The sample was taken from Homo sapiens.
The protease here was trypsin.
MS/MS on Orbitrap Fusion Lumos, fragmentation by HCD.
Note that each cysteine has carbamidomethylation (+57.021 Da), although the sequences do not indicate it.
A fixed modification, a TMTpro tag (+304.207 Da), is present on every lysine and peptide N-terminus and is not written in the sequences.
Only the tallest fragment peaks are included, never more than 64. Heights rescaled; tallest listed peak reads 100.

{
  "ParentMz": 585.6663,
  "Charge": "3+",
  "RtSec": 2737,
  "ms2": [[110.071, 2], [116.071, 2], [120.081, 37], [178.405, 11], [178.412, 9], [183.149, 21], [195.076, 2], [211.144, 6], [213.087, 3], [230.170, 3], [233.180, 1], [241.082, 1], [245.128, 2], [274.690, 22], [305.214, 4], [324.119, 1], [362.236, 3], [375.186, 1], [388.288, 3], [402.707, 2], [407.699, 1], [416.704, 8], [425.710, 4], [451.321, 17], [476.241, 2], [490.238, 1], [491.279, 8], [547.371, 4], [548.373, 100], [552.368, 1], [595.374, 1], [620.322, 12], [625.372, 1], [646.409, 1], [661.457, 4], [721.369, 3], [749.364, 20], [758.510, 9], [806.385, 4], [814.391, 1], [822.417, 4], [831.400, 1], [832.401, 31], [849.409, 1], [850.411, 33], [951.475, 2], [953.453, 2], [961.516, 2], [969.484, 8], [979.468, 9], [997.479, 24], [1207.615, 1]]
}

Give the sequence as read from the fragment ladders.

The precursor's neutral mass is 1753.977 Da, given m/z 585.6663 and charge 3+.

y ladder, starting at 19.018 for water plus a proton, read from the C-terminus:
y1 451.321: +432.303 = K(+304.21)
y2 548.373: +97.052 = P
y3 661.457: +113.084 = L/I
y4 758.510: +97.053 = P
From the last y ion to the whole peptide (MH+): 996.47 = residues left unassigned

The b ions, taken from the N-terminus, build up from a proton (1.007):
b1 362.236: +361.229 = G with the terminal +304.21
b2 491.279: +129.043 = E
b3 620.322: +129.043 = E
b4 749.364: +129.042 = E
b5 850.411: +101.047 = T
b6 997.479: +147.068 = F
b8 1207.615: +210.136 = a gap (could be L/I + P, in either order)
Subtract the last b ion from the whole peptide (MH+, less water): 529.36 = a gap (could be K(+304.21) + P, in either order)

The peptide assignment is GEEETFPIPK, for which the calculated mass is 1753.975 Da. Caveat: nothing in these steps tells L from I.

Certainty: 99%
Peak identities: 548.373 = y2; 120.081 = imm F; 850.411 = b5; 832.401 = b5-H2O; 997.479 = b6; 274.690 = y2(2+); 183.149 = internal PI-CO; 749.364 = b4; 451.321 = y1; 620.322 = b3; 979.468 = b6-H2O; 758.510 = y4; 491.279 = b2; 969.484 = a6; 211.144 = internal PI; 305.214 = tag ion; 822.417 = a5; 661.457 = y3; 721.369 = a4; 362.236 = b1; 245.128 = internal FP; 1207.615 = b8